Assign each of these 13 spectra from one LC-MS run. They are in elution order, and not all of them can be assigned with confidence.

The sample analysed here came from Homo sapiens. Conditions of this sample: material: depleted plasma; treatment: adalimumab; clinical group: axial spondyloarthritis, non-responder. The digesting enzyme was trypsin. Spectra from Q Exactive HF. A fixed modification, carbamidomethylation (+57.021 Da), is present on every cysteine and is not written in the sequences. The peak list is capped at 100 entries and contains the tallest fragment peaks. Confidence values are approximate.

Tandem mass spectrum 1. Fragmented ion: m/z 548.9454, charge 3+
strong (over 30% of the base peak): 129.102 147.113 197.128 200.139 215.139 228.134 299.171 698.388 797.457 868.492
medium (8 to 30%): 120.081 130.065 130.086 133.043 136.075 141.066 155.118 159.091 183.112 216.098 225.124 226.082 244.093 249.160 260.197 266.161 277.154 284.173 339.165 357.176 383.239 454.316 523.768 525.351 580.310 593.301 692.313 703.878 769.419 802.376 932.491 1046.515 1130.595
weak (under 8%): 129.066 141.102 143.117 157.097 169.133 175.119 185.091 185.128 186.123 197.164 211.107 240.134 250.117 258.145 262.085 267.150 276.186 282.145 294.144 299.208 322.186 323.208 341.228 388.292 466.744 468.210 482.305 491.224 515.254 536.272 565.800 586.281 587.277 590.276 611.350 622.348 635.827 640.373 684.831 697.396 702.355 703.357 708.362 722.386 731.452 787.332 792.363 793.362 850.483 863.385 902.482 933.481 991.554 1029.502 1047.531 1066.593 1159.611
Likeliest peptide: Q[+0.9840]LNEINYEDHKLK
Certainty: toss-up
Next best: QLN[+0.9840]EINYEDHKLK [toss-up]
Localization is not certain.
Peak labels, assuming the first: 147.113 -> y1, 260.197 -> y2, 388.292 -> y3, 525.351 -> y4, 640.373 -> y5, 769.419 -> y6, 932.491 -> y7, 466.744 -> y7^2+, 1046.515 -> y8, 523.768 -> y8^2+, 1159.611 -> y9, 580.310 -> y9^2+, 357.176 -> b3, 129.102 -> y1-18, 130.086 -> y1-17, 1029.502 -> y8-17, 515.254 -> y8-17^2+, 635.827 -> y10-18^2+, 225.124 -> b2-18, 339.165 -> b3-18, 468.210 -> b4-18, 215.139 -> a2, 136.075 -> imm Y

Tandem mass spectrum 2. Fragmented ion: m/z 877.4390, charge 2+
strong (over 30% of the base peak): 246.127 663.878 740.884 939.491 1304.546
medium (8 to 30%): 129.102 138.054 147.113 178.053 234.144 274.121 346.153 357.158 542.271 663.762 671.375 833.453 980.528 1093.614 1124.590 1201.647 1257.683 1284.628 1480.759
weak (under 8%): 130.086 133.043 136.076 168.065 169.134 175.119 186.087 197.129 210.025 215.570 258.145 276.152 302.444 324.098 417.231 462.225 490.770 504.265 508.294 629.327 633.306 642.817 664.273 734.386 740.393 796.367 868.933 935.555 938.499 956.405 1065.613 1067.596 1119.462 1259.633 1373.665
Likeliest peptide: CLPVCGKPVNPVEQ[+0.9840]R
Certainty: very likely
Chemical formula: C74H124N22O23S2
Precursor error: -0.9 ppm
Explained intensity: 38%
Peak labels: 175.119 -> y1, 629.327 -> y5, 939.491 -> y8, 1067.596 -> y9, 1124.590 -> y10, 1284.628 -> y11, 642.817 -> y11^2+, 1480.759 -> y13, 740.884 -> y13^2+, 274.121 -> b2, 133.043 -> a1, 246.127 -> a2, 868.933 -> p-17^2+, 346.153 -> int(CGK), 357.158 -> int(PVC), 542.271 -> int(PVCGK)

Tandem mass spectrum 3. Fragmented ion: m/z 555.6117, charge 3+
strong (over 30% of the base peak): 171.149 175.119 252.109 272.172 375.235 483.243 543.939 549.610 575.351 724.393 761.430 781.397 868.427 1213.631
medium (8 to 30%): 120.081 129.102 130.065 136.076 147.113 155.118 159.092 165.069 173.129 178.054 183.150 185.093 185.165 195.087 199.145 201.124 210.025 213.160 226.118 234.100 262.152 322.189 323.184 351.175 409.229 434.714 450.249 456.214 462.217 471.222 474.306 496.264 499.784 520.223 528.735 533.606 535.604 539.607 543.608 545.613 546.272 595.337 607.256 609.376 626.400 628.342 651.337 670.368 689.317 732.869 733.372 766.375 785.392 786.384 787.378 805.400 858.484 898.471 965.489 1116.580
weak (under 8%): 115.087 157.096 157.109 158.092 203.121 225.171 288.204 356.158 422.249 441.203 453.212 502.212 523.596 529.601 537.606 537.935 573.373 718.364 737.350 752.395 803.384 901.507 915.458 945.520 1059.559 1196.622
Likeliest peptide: RIPIEDGSGEVVLSR and a calcium ion in place of two protons (+37.947 Da), position not fixed by the fragments
Certainty: very likely
Peak labels: 175.119 -> y1, 262.152 -> y2, 375.235 -> y3, 474.306 -> y4, 573.373 -> y5, 471.222 -> y9^2+, 528.735 -> y10^2+, 609.376 -> b5, 724.393 -> b6, 157.109 -> y1-18, 158.092 -> y1-17, 462.217 -> y9-18^2+, 520.223 -> y10-17^2+, 689.317 -> y13-18^2+, 737.350 -> b14-17^2+, 549.610 -> p-18^3+

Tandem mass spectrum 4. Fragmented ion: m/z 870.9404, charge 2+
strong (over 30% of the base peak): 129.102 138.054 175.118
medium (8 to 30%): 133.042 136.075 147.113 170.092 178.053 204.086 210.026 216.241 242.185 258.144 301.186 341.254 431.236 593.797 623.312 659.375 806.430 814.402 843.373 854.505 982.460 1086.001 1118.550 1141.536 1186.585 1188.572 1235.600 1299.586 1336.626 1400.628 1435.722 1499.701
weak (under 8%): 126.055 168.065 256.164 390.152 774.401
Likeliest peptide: IKVTTSQ[+0.9840]DMLSIM[+15.9949]EK
Certainty: very likely
Next best: IKVTTSQ[+0.9840]DM[+15.9949]LSIMEK [long shot]
Localization is not certain.
Chemical formula: C73H129N17O27S2
Precursor error: -1.3 ppm
Explained intensity: 46%
Peak labels, assuming the first: 147.113 -> y1, 623.312 -> y5, 982.460 -> y8, 1299.586 -> y11, 1400.628 -> y12, 1499.701 -> y13, 814.402 -> y14^2+, 242.185 -> b2, 341.254 -> b3, 129.102 -> y1-18, 258.144 -> y2-18, 1336.626 -> y12-64, 1188.572 -> b11-17

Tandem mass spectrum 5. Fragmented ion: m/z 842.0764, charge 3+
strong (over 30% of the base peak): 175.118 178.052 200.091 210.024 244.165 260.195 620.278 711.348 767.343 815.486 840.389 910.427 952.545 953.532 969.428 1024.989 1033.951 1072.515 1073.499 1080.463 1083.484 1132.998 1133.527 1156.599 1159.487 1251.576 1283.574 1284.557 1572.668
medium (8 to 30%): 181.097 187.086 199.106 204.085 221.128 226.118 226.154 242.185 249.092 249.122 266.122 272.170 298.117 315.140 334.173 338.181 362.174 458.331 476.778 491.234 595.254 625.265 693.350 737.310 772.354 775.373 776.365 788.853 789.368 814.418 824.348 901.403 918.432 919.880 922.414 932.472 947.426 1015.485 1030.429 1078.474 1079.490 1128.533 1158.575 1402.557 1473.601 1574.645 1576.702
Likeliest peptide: VGDRNTEQ[+0.9840]EEGGEAVHEVEVVIK
Certainty: very likely
Chemical formula: C105H170N30O42
Precursor error: -0.6 ppm
Explained intensity: 31%
Peak labels: 260.195 -> y2, 458.331 -> y4, 815.486 -> y7, 952.545 -> y8, 476.778 -> y8^2+, 772.354 -> b7, 901.403 -> b8, 1030.429 -> b9, 1159.487 -> b10, 1402.557 -> b13, 1473.601 -> b14, 737.310 -> b14^2+, 1572.668 -> b15, 919.880 -> b17^2+, 969.428 -> b18^2+, 1033.951 -> b19^2+, 1083.484 -> b20^2+, 1132.998 -> b21^2+, 242.185 -> y2-18

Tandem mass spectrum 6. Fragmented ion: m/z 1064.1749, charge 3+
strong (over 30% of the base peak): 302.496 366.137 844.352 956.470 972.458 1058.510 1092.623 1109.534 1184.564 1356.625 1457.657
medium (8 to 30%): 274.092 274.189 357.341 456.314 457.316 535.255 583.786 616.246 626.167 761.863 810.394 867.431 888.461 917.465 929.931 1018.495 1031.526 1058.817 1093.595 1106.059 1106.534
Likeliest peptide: RPSCDIDKPPPNIELTGN[+0.9840]GYNELTGQFR via the M+1 peak
Certainty: very likely
Chemical formula: C137H213N39O47S
Explained intensity: 39%
Peak labels: 1184.564 -> y10, 1356.625 -> y12, 1457.657 -> y13, 1109.534 -> y20^2+, 616.246 -> b5, 844.352 -> b7, 972.458 -> b8, 535.255 -> b9^2+, 583.786 -> b10^2+, 810.394 -> b14^2+, 917.465 -> b16^2+

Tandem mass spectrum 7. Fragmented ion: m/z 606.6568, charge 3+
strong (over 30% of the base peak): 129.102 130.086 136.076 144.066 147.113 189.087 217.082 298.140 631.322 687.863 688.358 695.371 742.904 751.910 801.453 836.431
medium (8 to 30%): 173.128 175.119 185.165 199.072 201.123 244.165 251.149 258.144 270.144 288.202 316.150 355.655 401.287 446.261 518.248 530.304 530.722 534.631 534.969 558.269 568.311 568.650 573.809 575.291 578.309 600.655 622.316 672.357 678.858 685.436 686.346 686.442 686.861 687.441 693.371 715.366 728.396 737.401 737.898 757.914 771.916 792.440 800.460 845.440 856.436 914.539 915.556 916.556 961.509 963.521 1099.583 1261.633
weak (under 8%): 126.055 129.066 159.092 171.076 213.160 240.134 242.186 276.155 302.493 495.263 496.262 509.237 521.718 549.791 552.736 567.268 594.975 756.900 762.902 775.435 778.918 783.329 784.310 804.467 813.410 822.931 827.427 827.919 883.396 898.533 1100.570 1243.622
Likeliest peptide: DTVIKPLLVEPEGLEK with a calcium ion in place of two protons (+37.947 Da) (unlocalised)
Certainty: very likely
Peak labels: 147.113 -> y1, 276.155 -> y2, 446.261 -> y4, 355.655 -> y6^2+, 1261.633 -> y11, 631.322 -> y11^2+, 695.371 -> y12^2+, 751.910 -> y13^2+, 801.453 -> y14^2+, 534.631 -> y14^3+, 568.311 -> y15^3+, 217.082 -> b2, 316.150 -> b3, 686.861 -> b12^2+, 715.366 -> b13^2+, 771.916 -> b14^2+, 836.431 -> b15^2+, 129.102 -> y1-18, 130.086 -> y1-17, 258.144 -> y2-18, 1243.622 -> y11-18, 622.316 -> y11-18^2+, 742.904 -> y13-18^2+, 792.440 -> y14-18^2+, 199.072 -> b2-18, 298.140 -> b3-18, 762.902 -> b14-18^2+, 827.427 -> b15-18^2+, 827.919 -> b15-17^2+, 189.087 -> a2, 600.655 -> p-18^3+, 173.128 -> int(TV-28), 185.165 -> int(VI-28), 201.123 -> int(TV), 213.160 -> int(VI), 242.186 -> int(IK), 534.969 -> y14^3+ isotope, 568.650 -> y15^3+ isotope

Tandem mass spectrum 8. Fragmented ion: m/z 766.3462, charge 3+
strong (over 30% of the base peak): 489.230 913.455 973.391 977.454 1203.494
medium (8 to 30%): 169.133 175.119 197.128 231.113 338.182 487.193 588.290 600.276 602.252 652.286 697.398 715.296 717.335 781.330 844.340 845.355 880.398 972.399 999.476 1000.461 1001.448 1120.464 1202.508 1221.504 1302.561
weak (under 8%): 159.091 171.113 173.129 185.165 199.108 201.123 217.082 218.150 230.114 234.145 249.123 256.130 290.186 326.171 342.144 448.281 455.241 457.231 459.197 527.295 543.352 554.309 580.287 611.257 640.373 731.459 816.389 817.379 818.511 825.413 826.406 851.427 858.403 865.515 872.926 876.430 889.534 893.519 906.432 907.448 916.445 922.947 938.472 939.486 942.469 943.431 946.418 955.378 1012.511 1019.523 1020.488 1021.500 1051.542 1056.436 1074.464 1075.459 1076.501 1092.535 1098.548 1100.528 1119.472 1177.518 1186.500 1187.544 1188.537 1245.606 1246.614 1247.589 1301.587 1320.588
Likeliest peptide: DSFHLDEQ[+0.9840]FTVPVEMM[+15.9949]QAR
Certainty: toss-up
Next best: DSFHLDEQ[+0.9840]FTVPVEM[+15.9949]MQAR [toss-up]
Localization is not certain.
Peak labels, assuming the first: 175.119 -> y1, 652.286 -> y5, 781.330 -> y6, 880.398 -> y7, 977.454 -> y8, 489.230 -> y8^2+, 487.193 -> b4, 600.276 -> b5, 715.296 -> b6, 844.340 -> b7, 973.391 -> b8, 1120.464 -> b9, 1221.504 -> b10, 611.257 -> b10^2+, 1320.588 -> b11, 588.290 -> y5-64, 717.335 -> y6-64, 913.455 -> y8-64, 457.231 -> y8-64^2+, 580.287 -> y10-18^2+, 955.378 -> b8-18, 1203.494 -> b10-18, 602.252 -> b10-18^2+, 1302.561 -> b11-18, 459.197 -> a4, 169.133 -> int(VP-28), 173.129 -> int(TV-28), 197.128 -> int(VP), 201.123 -> int(TV), 231.113 -> int(FT-18), 249.123 -> int(FT), 326.171 -> int(PVE)

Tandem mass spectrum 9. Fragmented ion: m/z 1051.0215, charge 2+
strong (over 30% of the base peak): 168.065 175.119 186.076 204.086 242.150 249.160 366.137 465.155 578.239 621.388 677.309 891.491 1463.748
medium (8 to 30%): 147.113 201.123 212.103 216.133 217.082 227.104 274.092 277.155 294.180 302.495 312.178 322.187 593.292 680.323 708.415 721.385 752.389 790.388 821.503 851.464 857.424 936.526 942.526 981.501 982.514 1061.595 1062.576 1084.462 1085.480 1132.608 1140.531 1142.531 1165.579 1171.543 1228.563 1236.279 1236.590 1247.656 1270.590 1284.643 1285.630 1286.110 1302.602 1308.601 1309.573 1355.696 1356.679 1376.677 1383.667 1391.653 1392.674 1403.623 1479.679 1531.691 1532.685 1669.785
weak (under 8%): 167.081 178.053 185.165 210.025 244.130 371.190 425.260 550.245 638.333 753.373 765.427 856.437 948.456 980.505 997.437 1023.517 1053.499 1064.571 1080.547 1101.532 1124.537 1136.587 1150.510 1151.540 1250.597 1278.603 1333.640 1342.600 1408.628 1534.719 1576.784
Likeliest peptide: SLQEMKLQSLFDSPDFSK via the M+1 peak
Certainty: toss-up
Peak labels: 147.113 -> y1, 593.292 -> y5, 680.323 -> y6, 1142.531 -> y10, 1270.590 -> y11, 1383.667 -> y12, 201.123 -> b2, 216.133 -> y2-18, 1124.537 -> y10-18

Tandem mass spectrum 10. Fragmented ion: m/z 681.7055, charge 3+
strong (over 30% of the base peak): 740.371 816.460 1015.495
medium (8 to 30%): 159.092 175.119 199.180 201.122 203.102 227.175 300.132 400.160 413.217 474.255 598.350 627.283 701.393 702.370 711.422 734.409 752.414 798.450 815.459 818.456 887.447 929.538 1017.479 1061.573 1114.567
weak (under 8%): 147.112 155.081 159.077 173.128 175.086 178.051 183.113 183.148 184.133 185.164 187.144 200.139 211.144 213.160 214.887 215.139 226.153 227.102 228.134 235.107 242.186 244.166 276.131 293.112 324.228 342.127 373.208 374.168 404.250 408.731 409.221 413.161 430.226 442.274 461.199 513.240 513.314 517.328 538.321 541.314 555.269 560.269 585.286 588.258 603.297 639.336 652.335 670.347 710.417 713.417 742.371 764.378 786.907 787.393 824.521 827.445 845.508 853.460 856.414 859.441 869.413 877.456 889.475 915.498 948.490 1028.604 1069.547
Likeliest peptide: DFHINLFQVLPW[+15.9949]LKEK
Certainty: likely
Next best: DFHINLFQVLP[+15.9949]WLKEK [long shot]
Localization is not certain.
Peak labels, assuming the first: 147.112 -> y1, 404.250 -> y3, 517.328 -> y4, 816.460 -> y6, 408.731 -> y6^2+, 929.538 -> y7, 1028.604 -> y8, 400.160 -> b3, 513.240 -> b4, 627.283 -> b5, 740.371 -> b6, 887.447 -> b7, 1015.495 -> b8, 1114.567 -> b9, 701.393 -> y5-18, 702.370 -> y5-17, 798.450 -> y6-18, 869.413 -> b7-18, 235.107 -> a2, 859.441 -> a7, 183.148 -> int(LP-28), 185.164 -> int(VL-28), 200.139 -> int(IN-28), 211.144 -> int(LP), 213.160 -> int(VL), 228.134 -> int(IN), 242.186 -> int(LK), 276.131 -> int(FQ), 300.132 -> int(PW[+15.9949]), 413.217 -> int(LPW[+15.9949]), 541.314 -> int(PW[+15.9949]LK), 159.092 -> imm W

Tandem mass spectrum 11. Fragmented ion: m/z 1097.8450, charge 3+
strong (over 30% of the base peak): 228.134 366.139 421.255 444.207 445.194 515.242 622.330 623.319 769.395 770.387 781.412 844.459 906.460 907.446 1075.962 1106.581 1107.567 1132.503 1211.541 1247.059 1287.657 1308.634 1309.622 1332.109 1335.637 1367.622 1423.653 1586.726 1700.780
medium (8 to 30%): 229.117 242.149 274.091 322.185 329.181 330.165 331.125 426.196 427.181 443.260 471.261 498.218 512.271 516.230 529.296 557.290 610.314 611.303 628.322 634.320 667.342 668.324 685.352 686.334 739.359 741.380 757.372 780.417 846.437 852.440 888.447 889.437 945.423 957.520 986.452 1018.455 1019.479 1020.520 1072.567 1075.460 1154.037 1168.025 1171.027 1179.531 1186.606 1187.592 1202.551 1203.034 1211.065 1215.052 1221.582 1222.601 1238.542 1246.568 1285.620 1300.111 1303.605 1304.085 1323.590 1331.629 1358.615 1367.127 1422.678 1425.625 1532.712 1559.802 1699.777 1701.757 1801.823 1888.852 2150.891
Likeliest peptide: LNTDIAGLASAIDM[+15.9949]STNYNSDSLHFSN[+0.9840]VFR via the M+1 peak
Certainty: very likely
Chemical formula: C141H216N38O51S
Explained intensity: 61%
Peak labels: 322.185 -> y2, 421.255 -> y3, 623.319 -> y5, 770.387 -> y6, 907.446 -> y7, 1020.520 -> y8, 1107.567 -> y9, 1222.601 -> y10, 1309.622 -> y11, 1423.653 -> y12, 1586.726 -> y13, 1700.780 -> y14, 1801.823 -> y15, 1888.852 -> y16, 1018.455 -> y17^2+, 2150.891 -> y18, 1075.962 -> y18^2+, 1132.503 -> y19^2+, 1168.025 -> y20^2+, 1211.541 -> y21^2+, 1247.059 -> y22^2+, 1303.605 -> y23^2+, 1332.109 -> y24^2+, 1367.622 -> y25^2+, 228.134 -> b2, 329.181 -> b3, 444.207 -> b4, 557.290 -> b5, 628.322 -> b6, 685.352 -> b7, 889.437 -> y7-18, 986.452 -> y17-64^2+, 1179.531 -> y21-64^2+, 1202.551 -> y21-18^2+, 1203.034 -> y21-17^2+, 1215.052 -> y22-64^2+, 1238.542 -> y22-17^2+, 1300.111 -> y24-64^2+, 1323.590 -> y24-17^2+, 1335.637 -> y25-64^2+, 1358.615 -> y25-18^2+, 426.196 -> b4-18, 427.181 -> b4-17, 610.314 -> b6-18, 611.303 -> b6-17, 667.342 -> b7-18, 668.324 -> b7-17, 780.417 -> b8-18, 781.412 -> b8-17, 852.440 -> b9-17, 529.296 -> a5, 242.149 -> int(IAG), 330.165 -> int(TDI), 331.125 -> int(NTD)

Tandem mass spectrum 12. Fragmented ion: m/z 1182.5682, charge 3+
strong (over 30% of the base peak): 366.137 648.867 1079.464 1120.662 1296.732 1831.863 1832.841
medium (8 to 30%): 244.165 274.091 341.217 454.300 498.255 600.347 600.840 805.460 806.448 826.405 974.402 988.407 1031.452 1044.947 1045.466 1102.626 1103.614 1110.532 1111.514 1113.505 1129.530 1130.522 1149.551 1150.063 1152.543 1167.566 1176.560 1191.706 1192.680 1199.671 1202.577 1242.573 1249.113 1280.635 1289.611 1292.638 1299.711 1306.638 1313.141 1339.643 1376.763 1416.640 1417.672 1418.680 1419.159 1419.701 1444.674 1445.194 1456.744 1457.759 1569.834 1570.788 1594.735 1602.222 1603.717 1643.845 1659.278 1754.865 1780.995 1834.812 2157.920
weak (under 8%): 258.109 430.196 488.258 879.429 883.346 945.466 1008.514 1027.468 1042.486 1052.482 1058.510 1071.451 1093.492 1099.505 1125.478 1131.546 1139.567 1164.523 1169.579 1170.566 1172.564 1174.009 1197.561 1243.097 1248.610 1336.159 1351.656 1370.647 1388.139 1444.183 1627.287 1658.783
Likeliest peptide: VQLSNDFDEYIM[+15.9949]AIEQTIKSGSDEVQVGQQR via the M+2 peak
Certainty: likely
Next best: VQLSN[+0.9840]DFDEYIM[+15.9949]AIEQTIKSGSDEVQVGQQR via the M+1 peak [long shot]
Deamidation and a 13C precursor both add about 1 Da.
Peak labels, assuming the first: 488.258 -> y4, 1058.510 -> y9, 1202.577 -> y11, 1289.611 -> y12, 1417.672 -> y13, 1110.532 -> y20^2+, 1248.610 -> y22^2+, 1313.141 -> y23^2+, 1370.647 -> y24^2+, 1444.183 -> y25^2+, 1602.222 -> y28^2+, 1658.783 -> y29^2+, 341.217 -> b3, 1031.452 -> b9-17, 1249.113 -> y22^2+ isotope, 1418.680 -> y13 isotope, 1444.674 -> y25^2+ isotope, 1659.278 -> y29^2+ isotope

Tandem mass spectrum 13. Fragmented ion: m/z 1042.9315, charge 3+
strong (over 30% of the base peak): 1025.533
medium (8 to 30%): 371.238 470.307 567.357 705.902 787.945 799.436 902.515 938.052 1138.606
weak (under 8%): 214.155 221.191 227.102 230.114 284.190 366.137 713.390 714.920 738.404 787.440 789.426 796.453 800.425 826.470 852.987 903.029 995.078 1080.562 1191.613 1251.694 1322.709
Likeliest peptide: RVHANPLLIDVVTYLVALIPEPSAQQLR via the M+1 peak
Certainty: likely
Next best: RVHAN[+0.9840]PLLIDVVTYLVALIPEPSAQQLR [long shot]
Deamidation and a 13C precursor both add about 1 Da.
Peak labels, assuming the first: 799.436 -> y7, 1025.533 -> y9, 1138.606 -> y10, 1251.694 -> y11, 1322.709 -> y12, 714.920 -> b13^2+, 796.453 -> b14^2+, 852.987 -> b15^2+, 902.515 -> b16^2+, 938.052 -> b17^2+, 705.902 -> b13-18^2+, 787.440 -> b14-18^2+, 787.945 -> b14-17^2+, 227.102 -> int(PE)